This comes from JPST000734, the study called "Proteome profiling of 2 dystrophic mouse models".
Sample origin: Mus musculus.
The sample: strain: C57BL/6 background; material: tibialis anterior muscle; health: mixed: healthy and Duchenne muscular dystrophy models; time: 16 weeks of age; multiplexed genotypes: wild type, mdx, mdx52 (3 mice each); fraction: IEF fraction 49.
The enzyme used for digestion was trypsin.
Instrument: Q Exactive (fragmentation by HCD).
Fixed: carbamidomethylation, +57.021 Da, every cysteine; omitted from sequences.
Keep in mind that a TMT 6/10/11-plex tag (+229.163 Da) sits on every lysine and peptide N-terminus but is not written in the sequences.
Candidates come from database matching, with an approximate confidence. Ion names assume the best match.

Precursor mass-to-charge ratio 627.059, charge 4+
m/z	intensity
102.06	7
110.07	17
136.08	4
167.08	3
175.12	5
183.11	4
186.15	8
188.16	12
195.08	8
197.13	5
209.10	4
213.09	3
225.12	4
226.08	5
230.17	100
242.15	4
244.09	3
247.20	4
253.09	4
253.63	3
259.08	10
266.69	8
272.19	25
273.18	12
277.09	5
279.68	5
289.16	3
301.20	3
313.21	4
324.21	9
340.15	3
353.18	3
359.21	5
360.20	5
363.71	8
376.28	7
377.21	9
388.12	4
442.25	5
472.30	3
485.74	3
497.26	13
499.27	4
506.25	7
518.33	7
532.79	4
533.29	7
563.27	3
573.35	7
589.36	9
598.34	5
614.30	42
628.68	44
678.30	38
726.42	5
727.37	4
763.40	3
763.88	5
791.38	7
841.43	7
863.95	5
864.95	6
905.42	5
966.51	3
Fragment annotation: none
Likeliest peptide: unknown